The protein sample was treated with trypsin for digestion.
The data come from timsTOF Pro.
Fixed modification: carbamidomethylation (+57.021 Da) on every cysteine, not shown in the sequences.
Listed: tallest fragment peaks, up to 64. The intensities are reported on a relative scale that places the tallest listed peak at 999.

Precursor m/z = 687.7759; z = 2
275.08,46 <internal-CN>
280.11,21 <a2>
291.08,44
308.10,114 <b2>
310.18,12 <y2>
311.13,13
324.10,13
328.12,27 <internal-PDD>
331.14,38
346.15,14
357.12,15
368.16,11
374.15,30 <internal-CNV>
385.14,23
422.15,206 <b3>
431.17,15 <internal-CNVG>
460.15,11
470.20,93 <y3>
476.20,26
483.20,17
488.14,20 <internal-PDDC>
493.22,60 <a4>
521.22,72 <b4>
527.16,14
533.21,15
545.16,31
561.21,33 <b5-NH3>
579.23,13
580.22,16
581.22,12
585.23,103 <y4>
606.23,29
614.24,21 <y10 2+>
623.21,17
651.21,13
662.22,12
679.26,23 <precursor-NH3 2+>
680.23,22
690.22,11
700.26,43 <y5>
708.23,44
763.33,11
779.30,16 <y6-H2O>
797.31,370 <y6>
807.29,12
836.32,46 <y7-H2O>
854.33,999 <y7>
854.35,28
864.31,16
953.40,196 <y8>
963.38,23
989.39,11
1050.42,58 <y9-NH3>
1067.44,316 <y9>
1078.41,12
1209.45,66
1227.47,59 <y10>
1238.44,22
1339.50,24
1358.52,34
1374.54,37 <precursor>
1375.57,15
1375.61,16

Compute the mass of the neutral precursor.
Mass (neutral) 1373.537 Da, computed as (m/z − 1.00728) × 2.

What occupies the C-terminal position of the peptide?
K (lysine).

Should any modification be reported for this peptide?
No, there is none to report.

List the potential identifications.
FCNVGPDDCYK
Estimated confidence: 99%

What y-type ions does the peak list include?
y2, y3, y4, y5, y6, y7, y8, y9 and y10.

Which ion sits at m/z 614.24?
That peak, m/z 614.24, is y10 2+: the last 10 residues (CNVGPDDCYK), charge 2+.

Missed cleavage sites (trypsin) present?
Count: 0.

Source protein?
trypsin (GSONMT00022621001, A0A060X0D1, Oncorhynchus mykiss), residues 445 to 455 (other genes whose proteins hold it: 5).